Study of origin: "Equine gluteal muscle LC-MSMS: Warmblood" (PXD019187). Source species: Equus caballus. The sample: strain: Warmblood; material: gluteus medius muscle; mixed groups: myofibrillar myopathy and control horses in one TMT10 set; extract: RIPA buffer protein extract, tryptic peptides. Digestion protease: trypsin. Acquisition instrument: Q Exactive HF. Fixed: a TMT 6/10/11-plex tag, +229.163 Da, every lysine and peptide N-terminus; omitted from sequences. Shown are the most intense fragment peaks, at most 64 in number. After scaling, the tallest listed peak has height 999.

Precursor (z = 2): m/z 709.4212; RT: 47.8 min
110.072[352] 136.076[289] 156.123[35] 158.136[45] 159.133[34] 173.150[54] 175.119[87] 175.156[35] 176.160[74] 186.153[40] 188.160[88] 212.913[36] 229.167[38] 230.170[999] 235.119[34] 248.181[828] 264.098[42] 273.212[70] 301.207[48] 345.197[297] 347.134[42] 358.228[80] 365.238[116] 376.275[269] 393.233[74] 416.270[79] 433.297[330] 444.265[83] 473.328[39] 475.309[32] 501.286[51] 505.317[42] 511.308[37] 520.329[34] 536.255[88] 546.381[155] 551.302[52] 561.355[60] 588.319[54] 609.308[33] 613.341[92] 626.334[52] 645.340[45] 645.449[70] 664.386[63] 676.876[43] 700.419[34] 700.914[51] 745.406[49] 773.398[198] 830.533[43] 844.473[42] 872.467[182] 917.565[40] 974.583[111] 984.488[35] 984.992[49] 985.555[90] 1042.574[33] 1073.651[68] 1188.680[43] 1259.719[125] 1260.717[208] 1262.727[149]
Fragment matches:
* 230.170 = whole tag
* 345.197 = b1
* 376.275 = y1
* 416.270 = a2
* 433.297 = y2
* 444.265 = b2
* 501.286 = b3
* 546.381 = y3
* 588.319 = b4
* 645.340 = b5
* 645.449 = y4
* 700.419 = precursor-H2O++
* 700.914 = precursor-NH3++
* 745.406 = a6
* 773.398 = b6
* 830.533 = y6
* 844.473 = a7
* 872.467 = b7
* 917.565 = y7
* 974.583 = y8
* 985.555 = b8
* 1042.574 = b9
* 1073.651 = y9
Sequence: DVGSGQVIGK
Probability correct: 99%
Mods: only the fixed ones; Calculated monoisotopic mass: 1416.8342 Da; Share of listed intensity explained: 47%; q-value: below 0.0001; Protein match: Thimet oligopeptidase (THOP1, A0A9L0S214); Residues: 556-565; Species: Equus caballus; Observed mass: 1416.828 Da